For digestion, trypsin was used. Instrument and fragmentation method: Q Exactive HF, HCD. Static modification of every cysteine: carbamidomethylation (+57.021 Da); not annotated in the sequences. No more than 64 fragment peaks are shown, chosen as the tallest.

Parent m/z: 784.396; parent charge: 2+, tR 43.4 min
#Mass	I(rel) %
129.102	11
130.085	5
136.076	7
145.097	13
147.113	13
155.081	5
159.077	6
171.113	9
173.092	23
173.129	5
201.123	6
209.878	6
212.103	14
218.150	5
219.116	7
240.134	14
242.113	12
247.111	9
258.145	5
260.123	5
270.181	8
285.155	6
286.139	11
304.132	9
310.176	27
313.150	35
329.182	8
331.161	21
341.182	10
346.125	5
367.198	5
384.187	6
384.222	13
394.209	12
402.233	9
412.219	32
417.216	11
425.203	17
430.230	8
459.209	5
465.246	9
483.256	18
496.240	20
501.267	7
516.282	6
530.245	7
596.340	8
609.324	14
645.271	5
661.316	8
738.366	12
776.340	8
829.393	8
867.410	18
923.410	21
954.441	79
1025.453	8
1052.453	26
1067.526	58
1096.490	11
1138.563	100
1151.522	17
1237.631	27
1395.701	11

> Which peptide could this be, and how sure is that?
ATGTVALSEELADYK
Conf.: 99%
Lower-ranked matches: -

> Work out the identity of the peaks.
y1-H2O (129.102) | y1-NH3 (130.085) | immonium Y (136.076) | a2 (145.097) | y1 (147.113) | b2-H2O (155.081) | int TG (159.077) | b2 (173.092) | int TV-CO (173.129) | int TV (201.123) | b3-H2O (212.103) | int GTV-H2O (240.134) | int TGT-H2O (242.113) | int GTV (258.145) | int TGT (260.123) | y2 (310.176) | b4-H2O (313.150) | int GTVA (329.182) | b4 (331.161) | int SEE (346.125) | a5 (402.233) | b5-H2O (412.219) | y3 (425.203) | b5 (430.230) | int LSEE (459.209) | b6-H2O (483.256) | y4 (496.240) | b6 (501.267) | b7-H2O (596.340) | y5 (609.324) | y6 (738.366) | y7 (867.410) | y8 (954.441) | y9 (1067.526) | y10 (1138.563) | y11 (1237.631) | y13 (1395.701)
Probably co-isolated: IGVM[Oxidation]VEFDGDEAAAK [z=2] - b2 (171.113) | y2 (218.150) | b3 (270.181) | b4 (417.216) | b5 (516.282) | y7 (661.316) | y8 (776.340) | y9 (923.410) | y10 (1052.453) | y11 (1151.522)